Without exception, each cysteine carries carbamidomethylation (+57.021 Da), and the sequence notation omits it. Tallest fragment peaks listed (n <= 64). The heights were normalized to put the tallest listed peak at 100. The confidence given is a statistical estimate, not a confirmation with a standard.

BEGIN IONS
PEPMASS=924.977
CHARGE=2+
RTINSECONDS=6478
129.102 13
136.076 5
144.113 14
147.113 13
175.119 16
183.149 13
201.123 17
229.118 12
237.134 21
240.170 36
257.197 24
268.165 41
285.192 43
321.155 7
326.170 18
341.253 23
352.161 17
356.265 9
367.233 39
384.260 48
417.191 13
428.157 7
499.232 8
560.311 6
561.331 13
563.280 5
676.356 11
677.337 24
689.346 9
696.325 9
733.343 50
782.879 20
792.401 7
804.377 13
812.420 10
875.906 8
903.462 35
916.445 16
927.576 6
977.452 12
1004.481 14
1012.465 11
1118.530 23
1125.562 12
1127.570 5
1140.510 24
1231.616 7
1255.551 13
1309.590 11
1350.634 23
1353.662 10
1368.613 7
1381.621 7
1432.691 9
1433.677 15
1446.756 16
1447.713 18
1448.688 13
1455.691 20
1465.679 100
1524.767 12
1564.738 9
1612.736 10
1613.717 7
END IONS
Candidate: [+43.0058]-KLVPLDYGEDDKNATK - probable; K[+43.0058]LVPLDYGEDDKNATK - outside chance
Same sequence; the site is what is uncertain.
PTMs: carbamylation on the N-terminus | Formula: C80H129N21O29 | Calculated mass: 1847.9265 Da | Matched intensity: 54% | Backbone bonds with an ion: 9 of 15 | From protein: RNA-binding protein 25 (RBM25, P49756) | Protein positions: 711-726 | Species: Homo sapiens | Precursor neutral mass: 1847.939 Da
Peaks accounted for, taking the likeliest candidate: y1 147.113; y5 561.331; y6 676.356; y9 977.452; y10 1140.510; y11 1255.551; y12 1368.613; y13 1465.679; y13 2+ 733.343; y14 1564.738; y14 2+ 782.879; b2 285.192; b3 384.260; y1-H2O 129.102; y12-H2O 1350.634; b2-NH3 268.165; b3-NH3 367.233; b14-H2O 2+ 792.401; a1 144.113; a2 257.197; a3 356.265; p-NH3 2+ 916.445; int LD-CO 201.123; int LD 229.118; int PLD 326.170; imm Y 136.076

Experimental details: The sample comes from Homo sapiens. The protein sample was treated with trypsin for digestion. Fragmentation mode: HCD.